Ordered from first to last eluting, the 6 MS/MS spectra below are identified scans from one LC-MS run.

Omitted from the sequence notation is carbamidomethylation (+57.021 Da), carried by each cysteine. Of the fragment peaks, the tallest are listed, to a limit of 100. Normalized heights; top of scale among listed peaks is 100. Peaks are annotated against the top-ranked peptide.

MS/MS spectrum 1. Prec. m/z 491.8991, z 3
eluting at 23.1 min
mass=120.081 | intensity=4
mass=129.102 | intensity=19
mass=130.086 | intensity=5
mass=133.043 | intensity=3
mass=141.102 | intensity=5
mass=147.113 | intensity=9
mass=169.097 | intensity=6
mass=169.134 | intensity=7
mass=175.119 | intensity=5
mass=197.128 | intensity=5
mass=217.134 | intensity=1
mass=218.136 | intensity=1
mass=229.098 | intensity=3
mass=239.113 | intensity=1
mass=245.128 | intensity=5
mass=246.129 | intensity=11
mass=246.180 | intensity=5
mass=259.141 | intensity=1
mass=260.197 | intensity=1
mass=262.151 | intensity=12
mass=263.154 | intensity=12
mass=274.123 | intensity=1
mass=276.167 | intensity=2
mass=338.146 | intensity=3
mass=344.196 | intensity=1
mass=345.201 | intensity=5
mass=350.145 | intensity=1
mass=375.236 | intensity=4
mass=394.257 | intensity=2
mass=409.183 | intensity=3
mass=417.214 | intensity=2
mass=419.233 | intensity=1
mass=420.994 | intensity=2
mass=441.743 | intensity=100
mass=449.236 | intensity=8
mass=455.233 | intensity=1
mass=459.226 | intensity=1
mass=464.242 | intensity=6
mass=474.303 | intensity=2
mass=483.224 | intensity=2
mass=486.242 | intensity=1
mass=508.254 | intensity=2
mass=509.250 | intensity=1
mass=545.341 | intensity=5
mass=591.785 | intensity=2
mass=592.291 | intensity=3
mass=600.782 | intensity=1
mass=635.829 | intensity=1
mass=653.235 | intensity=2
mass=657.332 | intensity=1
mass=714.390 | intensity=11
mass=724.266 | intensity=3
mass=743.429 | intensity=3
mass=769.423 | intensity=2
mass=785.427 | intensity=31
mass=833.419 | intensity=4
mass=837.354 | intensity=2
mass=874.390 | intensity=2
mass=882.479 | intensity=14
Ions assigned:
ion	m/z
y1-H2O	129.102
a2	246.129
y1	147.113
y1-NH3	130.086
y7	833.419
a1	133.043
y7-CH4SO	769.423
y7++	417.214
y10-H2O++	591.785
b8++	483.224
y10++	600.782
y3-H2O	344.196
b2	274.123
y11++	657.332
Candidate: CLETHPNLM(+15.99)TNK (90%)
Taxon: Dicentrarchus labrax
Stretches of unproven order: E3-H5, P6-L8, M9-N11

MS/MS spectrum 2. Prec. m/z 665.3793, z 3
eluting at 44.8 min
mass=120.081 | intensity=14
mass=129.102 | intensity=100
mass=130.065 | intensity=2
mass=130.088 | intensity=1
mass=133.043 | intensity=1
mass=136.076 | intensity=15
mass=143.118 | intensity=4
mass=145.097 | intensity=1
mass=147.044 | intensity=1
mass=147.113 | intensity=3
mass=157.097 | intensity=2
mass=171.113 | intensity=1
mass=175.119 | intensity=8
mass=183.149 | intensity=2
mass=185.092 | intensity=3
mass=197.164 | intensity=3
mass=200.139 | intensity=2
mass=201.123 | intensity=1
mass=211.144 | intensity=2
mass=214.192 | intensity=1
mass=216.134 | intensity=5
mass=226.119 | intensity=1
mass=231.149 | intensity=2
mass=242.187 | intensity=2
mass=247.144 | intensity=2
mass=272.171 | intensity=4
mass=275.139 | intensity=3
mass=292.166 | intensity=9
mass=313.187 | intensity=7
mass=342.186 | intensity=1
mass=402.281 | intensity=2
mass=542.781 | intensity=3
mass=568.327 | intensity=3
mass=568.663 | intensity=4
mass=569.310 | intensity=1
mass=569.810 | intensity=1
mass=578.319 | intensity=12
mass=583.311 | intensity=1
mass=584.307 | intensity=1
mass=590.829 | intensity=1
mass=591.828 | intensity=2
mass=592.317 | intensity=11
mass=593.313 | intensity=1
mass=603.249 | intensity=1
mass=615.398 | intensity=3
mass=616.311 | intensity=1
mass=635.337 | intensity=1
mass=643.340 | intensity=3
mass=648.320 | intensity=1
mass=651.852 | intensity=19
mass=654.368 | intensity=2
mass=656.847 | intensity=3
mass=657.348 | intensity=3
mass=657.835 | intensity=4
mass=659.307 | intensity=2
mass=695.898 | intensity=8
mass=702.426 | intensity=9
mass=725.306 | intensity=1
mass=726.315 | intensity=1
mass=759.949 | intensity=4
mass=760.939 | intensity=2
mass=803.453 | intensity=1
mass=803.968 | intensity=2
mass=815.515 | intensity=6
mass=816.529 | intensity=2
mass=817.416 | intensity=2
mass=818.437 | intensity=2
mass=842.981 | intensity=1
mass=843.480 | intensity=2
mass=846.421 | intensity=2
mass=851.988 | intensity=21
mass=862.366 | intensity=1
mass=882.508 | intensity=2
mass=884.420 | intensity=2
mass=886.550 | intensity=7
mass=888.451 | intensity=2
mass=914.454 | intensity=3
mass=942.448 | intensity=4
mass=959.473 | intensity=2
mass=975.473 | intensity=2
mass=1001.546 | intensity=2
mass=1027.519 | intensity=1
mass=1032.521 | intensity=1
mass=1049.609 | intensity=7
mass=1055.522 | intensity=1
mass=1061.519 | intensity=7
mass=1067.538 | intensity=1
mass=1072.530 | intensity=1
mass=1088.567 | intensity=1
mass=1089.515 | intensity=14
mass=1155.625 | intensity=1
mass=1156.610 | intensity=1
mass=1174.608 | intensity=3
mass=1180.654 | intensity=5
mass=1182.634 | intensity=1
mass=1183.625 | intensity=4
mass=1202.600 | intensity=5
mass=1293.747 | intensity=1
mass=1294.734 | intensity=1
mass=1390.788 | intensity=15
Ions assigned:
ion	m/z
y15++	851.988
y12	1390.788
imm. Y	136.076
y6	702.426
b2	292.166
y1	175.119
y12++	695.898
y9	1049.609
y8	886.550
internal-KPS	313.187
y7	815.515
y10	1180.654
y15+++ isotope	568.663
y13++	759.949
y15+++	568.327
b2-NH3	275.139
y5	615.398
y3	402.281
internal-PSKPIM	654.368
y15-NH3++	843.480
y10++	590.829
y11	1293.747
internal-PIM	342.186
y14++	803.453
y15-H2O++	842.981
Candidate: YKPSKPIMYALSNVVKR (99%)
Stretches of unproven order: Y1-K2, N13-V14, V15-K16

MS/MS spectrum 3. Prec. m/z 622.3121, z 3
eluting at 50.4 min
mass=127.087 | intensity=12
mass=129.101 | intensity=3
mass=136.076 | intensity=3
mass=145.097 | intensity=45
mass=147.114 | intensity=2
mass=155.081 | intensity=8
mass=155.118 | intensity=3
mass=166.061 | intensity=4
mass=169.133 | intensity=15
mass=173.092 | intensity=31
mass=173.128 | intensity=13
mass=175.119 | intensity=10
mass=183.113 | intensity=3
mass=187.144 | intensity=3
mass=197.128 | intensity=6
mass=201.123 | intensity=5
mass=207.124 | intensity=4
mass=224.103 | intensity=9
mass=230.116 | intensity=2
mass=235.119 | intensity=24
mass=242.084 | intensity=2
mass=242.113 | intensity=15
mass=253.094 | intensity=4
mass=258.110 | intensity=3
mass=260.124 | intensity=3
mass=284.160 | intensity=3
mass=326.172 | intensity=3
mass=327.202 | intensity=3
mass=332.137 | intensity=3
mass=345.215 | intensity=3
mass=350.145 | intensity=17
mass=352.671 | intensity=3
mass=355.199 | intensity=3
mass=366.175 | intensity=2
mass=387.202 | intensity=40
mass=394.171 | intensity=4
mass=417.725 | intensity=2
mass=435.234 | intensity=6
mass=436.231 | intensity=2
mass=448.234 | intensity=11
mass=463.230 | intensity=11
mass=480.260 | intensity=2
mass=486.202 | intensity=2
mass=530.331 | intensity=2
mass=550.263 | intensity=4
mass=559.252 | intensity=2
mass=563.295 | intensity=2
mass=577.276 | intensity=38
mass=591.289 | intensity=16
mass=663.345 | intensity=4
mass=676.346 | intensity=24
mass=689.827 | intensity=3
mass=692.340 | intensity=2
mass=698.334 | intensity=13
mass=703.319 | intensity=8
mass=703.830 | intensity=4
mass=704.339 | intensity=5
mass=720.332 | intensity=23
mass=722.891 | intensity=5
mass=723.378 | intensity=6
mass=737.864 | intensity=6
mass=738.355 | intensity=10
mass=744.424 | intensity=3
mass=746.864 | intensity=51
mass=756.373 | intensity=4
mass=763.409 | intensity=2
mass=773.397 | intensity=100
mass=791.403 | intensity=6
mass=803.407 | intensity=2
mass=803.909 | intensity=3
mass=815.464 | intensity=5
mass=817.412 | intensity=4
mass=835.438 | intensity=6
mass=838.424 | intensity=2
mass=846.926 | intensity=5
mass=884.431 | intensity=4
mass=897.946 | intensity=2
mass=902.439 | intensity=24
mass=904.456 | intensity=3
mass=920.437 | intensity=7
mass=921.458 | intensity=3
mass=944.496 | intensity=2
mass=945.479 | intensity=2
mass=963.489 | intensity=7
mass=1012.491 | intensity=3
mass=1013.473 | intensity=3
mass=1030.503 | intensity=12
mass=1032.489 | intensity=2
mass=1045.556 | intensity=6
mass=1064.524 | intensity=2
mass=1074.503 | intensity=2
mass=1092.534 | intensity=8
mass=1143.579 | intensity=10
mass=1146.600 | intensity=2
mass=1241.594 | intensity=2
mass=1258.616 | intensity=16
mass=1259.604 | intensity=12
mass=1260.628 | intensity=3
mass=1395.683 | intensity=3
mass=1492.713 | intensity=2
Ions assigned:
ion	m/z
y6	773.397
y12++	746.864
a2	145.097
y6++	387.202
y4	577.276
b2	173.092
y7	902.439
internal-PH	235.119
y5	676.346
internal-PHDIQE	720.332
internal-PHD	350.145
internal-PHDIQ	591.289
y10	1258.616
internal-PV-CO	169.133
b3-H2O	242.113
internal-SI-CO	173.128
y11++	698.334
y8	1030.503
y3	448.234
internal-IPHD	463.230
y1	175.119
y9	1143.579
y12-NH3++	738.355
b2-H2O	155.081
b10	1092.534
b9	963.489
b8	835.438
internal-PV	197.128
y12-H2O++	737.864
internal-SIPH	435.234
internal-SI	201.123
y14++	846.926
b7-H2O	704.339
b8-H2O	817.412
y7-H2O	884.431
internal-HD	253.094
y6-NH3	756.373
internal-PH-CO	207.124
b7-H2O++	352.671
y11-NH3++	689.827
b3	260.124
y13++ isotope	803.909
y8-NH3	1013.473
y8-H2O	1012.491
internal-QE	258.110
b4-H2O	355.199
internal-SI-H2O	183.113
internal-EPV	326.172
y12	1492.713
y10-NH3	1241.594
y9-H2O++	563.295
internal-PVEC	486.202
y13++	803.407
internal-HDI	366.175
b9-H2O	945.479
internal-QE-CO	230.116
Candidate: ATSIPHDIQEPVECLR (99%)
Taxon: Dicentrarchus labrax
Stretches of unproven order: A1-T2, C14-L15

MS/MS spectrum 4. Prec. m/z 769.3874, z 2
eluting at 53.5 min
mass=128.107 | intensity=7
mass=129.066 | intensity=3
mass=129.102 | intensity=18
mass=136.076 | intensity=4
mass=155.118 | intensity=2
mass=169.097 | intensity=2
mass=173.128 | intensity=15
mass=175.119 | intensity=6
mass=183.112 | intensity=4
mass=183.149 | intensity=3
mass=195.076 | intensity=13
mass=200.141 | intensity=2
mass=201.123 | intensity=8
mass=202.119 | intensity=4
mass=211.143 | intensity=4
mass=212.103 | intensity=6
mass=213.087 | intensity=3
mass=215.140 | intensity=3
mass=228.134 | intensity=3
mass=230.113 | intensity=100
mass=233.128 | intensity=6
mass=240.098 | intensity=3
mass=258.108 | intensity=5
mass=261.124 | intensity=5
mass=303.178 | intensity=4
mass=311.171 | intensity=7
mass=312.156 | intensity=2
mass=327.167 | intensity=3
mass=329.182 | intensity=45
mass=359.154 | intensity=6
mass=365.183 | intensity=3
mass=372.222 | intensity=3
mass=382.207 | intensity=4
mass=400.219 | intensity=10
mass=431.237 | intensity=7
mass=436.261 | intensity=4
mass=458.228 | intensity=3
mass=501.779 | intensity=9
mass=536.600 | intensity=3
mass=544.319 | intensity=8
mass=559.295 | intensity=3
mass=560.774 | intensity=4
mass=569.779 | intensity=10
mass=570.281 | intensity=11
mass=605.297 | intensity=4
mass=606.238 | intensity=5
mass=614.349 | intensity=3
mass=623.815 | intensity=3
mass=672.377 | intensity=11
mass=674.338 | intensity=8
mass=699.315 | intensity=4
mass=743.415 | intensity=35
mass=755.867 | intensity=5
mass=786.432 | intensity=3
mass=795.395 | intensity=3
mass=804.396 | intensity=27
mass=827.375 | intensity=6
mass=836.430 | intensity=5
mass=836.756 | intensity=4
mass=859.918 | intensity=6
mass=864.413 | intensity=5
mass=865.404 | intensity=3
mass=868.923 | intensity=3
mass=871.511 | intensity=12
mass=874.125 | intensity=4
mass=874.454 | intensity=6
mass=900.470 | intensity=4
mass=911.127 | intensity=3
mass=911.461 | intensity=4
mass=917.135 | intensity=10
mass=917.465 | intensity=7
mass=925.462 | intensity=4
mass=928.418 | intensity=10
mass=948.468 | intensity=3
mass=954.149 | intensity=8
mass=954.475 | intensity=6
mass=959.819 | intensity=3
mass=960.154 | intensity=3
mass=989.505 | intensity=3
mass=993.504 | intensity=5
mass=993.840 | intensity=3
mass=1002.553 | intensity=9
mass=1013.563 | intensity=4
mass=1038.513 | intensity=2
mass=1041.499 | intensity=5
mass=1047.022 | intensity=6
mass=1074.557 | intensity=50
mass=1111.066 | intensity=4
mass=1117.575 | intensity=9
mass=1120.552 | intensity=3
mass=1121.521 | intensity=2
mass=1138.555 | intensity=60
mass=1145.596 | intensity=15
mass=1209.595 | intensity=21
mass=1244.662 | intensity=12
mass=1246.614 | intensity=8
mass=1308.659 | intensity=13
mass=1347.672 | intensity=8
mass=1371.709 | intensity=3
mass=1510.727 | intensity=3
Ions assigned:
ion	m/z
b2	230.113
y9	1138.555
y9-CH4SO	1074.557
b3	329.182
y10	1209.595
y10-CH4SO	1145.596
y11	1308.659
y11-CH4SO	1244.662
y9++ isotope	570.281
y7	928.418
y9++	569.779
b4	400.219
b3-H2O	311.171
y1	175.119
y6	827.375
internal-TQE	359.154
b2-H2O	212.103
y8	1041.499
internal-QE	258.108
y10++	605.297
internal-PL	211.143
b4-H2O	382.207
y5	699.315
a2	202.119
y9-H2O++	560.774
internal-PL-CO	183.149
y9-H2O	1120.552
internal-LT	215.140
b2-NH3	213.087
internal-QE-H2O	240.098
internal-QV	228.134
a4	372.222
b3-NH3	312.156
internal-AP	169.097
internal-QV-CO	200.141
y9-NH3	1121.521
Candidate: TQVAPLTQEFM(+15.99)TR (99%)
Stretches of unproven order: T1-Q2, E9-T12

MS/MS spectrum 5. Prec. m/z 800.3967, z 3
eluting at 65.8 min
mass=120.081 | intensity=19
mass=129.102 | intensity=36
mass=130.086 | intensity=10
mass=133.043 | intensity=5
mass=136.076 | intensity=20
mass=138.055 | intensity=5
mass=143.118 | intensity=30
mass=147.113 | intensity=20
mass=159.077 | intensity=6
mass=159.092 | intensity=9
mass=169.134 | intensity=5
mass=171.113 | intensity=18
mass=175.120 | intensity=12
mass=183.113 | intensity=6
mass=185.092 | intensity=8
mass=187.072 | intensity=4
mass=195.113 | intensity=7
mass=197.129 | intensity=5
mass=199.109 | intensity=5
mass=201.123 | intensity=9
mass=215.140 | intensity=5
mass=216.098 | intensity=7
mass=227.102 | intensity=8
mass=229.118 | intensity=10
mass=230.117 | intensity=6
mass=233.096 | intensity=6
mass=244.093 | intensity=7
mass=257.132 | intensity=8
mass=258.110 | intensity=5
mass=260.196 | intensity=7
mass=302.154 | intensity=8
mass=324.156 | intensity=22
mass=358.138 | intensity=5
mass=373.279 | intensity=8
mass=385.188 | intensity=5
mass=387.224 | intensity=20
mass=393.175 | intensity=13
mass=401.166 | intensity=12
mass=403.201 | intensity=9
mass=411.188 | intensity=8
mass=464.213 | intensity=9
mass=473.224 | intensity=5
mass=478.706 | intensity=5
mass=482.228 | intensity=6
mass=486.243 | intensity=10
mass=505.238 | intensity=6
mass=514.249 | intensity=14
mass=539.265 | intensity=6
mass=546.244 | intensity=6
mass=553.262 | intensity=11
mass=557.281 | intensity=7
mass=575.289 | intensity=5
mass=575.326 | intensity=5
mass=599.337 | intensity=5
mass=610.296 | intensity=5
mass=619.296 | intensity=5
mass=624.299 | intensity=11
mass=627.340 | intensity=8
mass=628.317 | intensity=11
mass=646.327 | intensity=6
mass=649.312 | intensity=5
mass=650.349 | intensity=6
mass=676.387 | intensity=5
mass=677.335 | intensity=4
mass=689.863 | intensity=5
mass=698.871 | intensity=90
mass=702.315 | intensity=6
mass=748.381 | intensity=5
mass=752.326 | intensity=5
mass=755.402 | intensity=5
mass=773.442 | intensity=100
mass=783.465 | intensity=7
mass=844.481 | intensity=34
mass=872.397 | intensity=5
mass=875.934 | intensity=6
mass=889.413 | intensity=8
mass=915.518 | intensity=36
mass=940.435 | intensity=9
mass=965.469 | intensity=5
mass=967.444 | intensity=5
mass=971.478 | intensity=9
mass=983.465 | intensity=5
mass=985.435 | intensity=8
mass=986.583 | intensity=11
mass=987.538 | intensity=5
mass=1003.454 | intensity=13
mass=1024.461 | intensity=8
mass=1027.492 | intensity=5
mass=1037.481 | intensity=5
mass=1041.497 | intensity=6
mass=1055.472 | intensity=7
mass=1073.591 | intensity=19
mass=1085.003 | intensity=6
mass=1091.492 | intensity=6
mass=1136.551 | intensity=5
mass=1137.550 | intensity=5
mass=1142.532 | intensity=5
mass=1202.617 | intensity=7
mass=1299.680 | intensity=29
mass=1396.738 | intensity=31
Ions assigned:
ion	m/z
y7	773.442
y14++	698.871
y9	915.518
y1-H2O	129.102
y8	844.481
y14	1396.738
a2	143.118
y13	1299.680
internal-PPE	324.156
y7++	387.224
y1	147.113
y11	1073.591
b2	171.113
internal-PTSDL	514.249
b10	1003.454
internal-PTSD	401.166
b7-H2O	628.317
internal-PPESAA	553.262
b5-H2O	486.243
internal-DL	229.118
y1-NH3	130.086
internal-DL-CO	201.123
b4	403.201
b3	302.154
internal-PPES	411.188
b9	889.413
y3	373.279
b10-H2O	985.435
internal-PTSDLL	627.340
internal-PE	227.102
y12	1202.617
internal-NE	244.093
y2	260.196
internal-PP	195.113
b6-H2O	557.281
internal-NE-CO	216.098
internal-SA	159.077
y13++	650.349
b7	646.327
internal-PPESA	482.228
internal-MT	233.096
internal-NEN	358.138
y6	676.387
y14-H2O++	689.863
b9-NH3	872.397
internal-PT	199.109
b6	575.289
b4-H2O	385.188
Candidate: GIMTTAANENPPESAAAPTSDLLK (99%)
Stretches of unproven order: G1-I2, T5-A6, N8-E9, S14-A15, T19-D21

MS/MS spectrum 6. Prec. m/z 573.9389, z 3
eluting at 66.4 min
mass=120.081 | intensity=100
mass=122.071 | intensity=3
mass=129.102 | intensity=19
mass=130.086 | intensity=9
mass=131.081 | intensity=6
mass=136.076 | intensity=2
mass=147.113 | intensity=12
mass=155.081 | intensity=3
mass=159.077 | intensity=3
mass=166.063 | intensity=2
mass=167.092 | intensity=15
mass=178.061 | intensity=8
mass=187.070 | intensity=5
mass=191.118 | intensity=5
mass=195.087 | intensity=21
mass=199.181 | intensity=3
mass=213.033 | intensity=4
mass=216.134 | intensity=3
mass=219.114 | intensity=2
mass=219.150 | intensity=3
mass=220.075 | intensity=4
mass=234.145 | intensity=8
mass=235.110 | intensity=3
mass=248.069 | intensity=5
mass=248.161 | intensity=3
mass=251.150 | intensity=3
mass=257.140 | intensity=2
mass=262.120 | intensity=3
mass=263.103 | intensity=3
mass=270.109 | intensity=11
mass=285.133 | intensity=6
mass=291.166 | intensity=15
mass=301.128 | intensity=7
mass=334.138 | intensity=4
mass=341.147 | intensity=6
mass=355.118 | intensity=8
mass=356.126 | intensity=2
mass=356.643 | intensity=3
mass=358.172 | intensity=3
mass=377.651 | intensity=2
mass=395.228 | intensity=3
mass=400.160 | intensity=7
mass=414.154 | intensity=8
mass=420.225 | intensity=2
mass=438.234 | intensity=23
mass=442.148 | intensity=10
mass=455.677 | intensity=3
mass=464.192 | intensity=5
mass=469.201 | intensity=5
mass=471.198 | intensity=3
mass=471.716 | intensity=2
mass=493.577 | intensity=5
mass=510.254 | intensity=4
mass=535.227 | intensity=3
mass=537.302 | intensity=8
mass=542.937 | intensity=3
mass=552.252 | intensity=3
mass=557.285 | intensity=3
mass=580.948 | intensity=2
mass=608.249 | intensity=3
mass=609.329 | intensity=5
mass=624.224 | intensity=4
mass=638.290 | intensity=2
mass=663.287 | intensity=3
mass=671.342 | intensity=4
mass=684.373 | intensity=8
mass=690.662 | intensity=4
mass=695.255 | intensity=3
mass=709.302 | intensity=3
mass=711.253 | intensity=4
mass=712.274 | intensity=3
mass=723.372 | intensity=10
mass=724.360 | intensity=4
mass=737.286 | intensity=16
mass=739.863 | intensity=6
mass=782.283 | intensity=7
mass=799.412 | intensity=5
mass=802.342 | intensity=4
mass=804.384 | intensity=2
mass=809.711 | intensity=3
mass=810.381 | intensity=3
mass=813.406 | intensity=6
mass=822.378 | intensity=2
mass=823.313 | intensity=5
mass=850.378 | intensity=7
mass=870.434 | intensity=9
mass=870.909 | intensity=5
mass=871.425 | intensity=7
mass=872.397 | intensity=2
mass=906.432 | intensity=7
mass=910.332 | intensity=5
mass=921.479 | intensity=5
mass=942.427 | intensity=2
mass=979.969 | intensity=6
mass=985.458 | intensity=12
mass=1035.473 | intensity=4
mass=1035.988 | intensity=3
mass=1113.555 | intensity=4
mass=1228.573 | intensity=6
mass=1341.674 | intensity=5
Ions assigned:
ion	m/z
imm. F	120.081
y1-H2O	129.102
b6	737.286
y1	147.113
y6	723.372
y1-NH3	130.086
y7	870.434
b7	850.378
b2	301.128
y5	609.329
b3	464.192
y4	510.254
b11++	663.287
y3	395.228
y2	248.161
b5	608.249
a7	822.378
imm. Y	136.076
Candidate: HYYSGEIFNVDFTK (99%)
Taxon: Dicentrarchus labrax
Stretches of unproven order: H1-Y2, S4-G5

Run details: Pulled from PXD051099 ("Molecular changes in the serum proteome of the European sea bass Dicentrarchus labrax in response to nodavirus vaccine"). Sample: Dicentrarchus labrax. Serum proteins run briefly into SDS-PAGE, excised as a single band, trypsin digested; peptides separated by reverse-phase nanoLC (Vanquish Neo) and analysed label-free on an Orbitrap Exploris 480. Sample conditions: material: blood serum. The protease used was trypsin. For these measurements the instrument was Orbitrap Exploris 480.